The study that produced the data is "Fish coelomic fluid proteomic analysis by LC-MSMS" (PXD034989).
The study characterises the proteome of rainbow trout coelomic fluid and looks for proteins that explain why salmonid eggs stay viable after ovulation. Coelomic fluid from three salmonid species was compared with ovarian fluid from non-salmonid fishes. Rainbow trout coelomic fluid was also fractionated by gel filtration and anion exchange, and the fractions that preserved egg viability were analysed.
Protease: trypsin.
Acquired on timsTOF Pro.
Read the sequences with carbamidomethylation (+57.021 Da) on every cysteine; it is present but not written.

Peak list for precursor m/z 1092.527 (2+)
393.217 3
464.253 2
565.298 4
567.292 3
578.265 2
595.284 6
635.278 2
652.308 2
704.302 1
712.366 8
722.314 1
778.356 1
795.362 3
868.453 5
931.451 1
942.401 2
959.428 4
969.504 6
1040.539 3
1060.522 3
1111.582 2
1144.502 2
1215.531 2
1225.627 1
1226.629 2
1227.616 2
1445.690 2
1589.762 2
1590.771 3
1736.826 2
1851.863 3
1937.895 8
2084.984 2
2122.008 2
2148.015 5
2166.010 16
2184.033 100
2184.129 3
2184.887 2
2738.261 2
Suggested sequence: VFSNFGSGYNAATGVFTAM[Oxidation]VK
How sure: firm
Monoisotopic mass: 2183.0357 Da; Matched intensity: 82%; Bonds covered: 15 of 20; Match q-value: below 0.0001; Protein: C1q domain-containing protein (A0A8L0DQ54); Location: 116-136; Observed mass: 2183.039 Da
Assignments:
  2184.033 parent
  712.366 y6
  1937.895 y19
  969.504 y9
  595.284 b5
  868.453 y8
  959.428 b9
  565.298 y5
  1590.771 y16 isotope
  1040.539 y10
  1060.522 parent-CH4SO++
  567.292 a5
  393.217 y3
  1144.502 b11
  635.278 b6-NH3
  1736.826 y17
  464.253 y4
  578.265 b5-NH3
  942.401 b9-NH3
  1445.690 y14
  1589.762 y16
  1111.582 y11
  2084.984 y20
  652.308 b6
  1226.629 y12 isotope
  1215.531 b12
  778.356 b8-H2O
  722.314 b7-NH3
  1225.627 y12